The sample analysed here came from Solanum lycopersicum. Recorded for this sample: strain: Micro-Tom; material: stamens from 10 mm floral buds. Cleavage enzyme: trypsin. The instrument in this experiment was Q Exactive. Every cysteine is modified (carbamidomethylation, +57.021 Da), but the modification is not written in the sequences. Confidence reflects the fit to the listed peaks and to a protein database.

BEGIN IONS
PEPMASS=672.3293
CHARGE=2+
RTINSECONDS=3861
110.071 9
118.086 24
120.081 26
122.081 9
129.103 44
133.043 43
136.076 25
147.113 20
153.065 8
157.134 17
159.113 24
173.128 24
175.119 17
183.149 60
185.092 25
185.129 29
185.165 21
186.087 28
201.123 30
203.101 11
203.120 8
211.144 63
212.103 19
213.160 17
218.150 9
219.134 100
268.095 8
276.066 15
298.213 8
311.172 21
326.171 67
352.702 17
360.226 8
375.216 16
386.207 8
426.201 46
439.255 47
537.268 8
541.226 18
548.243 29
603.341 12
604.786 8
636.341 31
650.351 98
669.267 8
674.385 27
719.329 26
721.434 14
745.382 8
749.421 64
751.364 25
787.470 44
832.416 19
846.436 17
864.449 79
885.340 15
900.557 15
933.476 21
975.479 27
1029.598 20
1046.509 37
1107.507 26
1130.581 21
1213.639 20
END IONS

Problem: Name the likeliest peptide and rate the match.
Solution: IPIDPNVDCTTV
Estimated probability: 0.99

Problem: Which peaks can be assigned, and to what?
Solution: y(2) at 219.134, b(6) at 650.351, b(8) at 864.449, int. PID at 326.171, b(7) at 749.421, b(2) at 211.144, a(2) at 183.149, b(4) at 439.255, int. DPNV at 426.201, Imm-C(cam) at 133.043, y(2)-H2O at 201.123, b(10)-H2O at 1107.507, y(1) at 118.086, int. PNV at 311.172, b(8)-H2O at 846.436, int. PIDPN at 537.268